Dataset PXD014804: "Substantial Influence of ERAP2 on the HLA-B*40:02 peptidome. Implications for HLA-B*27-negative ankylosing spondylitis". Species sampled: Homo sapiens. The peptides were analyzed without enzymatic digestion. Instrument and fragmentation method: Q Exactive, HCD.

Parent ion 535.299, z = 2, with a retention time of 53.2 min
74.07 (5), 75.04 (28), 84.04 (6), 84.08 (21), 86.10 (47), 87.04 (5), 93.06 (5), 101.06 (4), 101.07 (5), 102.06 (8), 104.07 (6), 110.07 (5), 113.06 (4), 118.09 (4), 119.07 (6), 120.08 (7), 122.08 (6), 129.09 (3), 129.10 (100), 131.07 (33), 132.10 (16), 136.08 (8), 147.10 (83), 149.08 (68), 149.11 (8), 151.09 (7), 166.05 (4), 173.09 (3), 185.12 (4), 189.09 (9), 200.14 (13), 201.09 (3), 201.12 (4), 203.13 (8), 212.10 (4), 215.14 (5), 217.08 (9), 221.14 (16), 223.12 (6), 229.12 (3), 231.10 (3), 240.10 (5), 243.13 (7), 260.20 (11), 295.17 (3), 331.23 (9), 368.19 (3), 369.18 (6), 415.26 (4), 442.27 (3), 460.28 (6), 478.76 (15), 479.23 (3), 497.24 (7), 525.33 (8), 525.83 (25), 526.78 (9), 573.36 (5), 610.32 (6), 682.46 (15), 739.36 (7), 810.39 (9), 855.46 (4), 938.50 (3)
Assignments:
132.10,y1
260.20,y2
331.23,y3
460.28,y4
573.36,y5
415.26,y7^2
369.18,b3
497.24,b4
610.32,b5
739.36,b6
810.39,b7
479.23,b4-H2O
84.04,a1
526.78,precursor-NH3^2
84.08,K-NH3 immonium
86.10,L/I immonium
101.07,Q immonium
102.06,E immonium
First choice: [-17.0265]-QEKQIEAKI
Probability: 0.99
Not ruled out: none found
Formula: C47H80N12O16
Monoisotopic mass: 1068.5815 Da
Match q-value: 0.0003
Precursor neutral mass: 1068.583 Da